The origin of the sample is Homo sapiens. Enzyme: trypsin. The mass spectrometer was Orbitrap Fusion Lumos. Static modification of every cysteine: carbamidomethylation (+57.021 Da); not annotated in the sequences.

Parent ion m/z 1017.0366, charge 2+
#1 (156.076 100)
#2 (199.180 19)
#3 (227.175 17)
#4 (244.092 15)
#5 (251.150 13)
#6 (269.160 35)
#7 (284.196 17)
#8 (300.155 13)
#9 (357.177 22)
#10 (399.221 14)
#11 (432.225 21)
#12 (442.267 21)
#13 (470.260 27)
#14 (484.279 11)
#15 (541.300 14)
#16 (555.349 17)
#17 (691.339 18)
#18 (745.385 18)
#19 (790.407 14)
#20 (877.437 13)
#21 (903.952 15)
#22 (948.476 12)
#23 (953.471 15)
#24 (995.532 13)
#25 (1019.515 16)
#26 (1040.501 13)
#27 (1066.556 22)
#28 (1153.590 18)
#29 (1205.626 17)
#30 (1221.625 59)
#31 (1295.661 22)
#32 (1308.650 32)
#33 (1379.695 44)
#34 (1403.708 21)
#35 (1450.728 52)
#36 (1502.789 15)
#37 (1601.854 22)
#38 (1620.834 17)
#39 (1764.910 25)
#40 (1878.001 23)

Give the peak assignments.
  156.076 y1+
  199.180 a2+
  227.175 b2+
  244.092 internal GEG
  251.150 y2-H2O+
  269.160 y2+
  284.196 b3+
  300.155 internal LGE
  357.177 internal LGEG
  432.225 y3+
  442.267 a5+
  470.260 b5+
  691.339 internal PEHIDV
  745.385 y6+
  903.952 y17++
  995.532 y8+
  1221.625 y10+
  1308.650 y11+
  1379.695 y12+
  1403.708 b14+
  1450.728 y13+
  1502.789 b15+
  1601.854 b16+
  1620.834 y15+
  1764.910 b17+
  1878.001 b18+

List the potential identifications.
1. ILGEGIAASPEHIDVVYLH	very strong

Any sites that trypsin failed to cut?
Zero.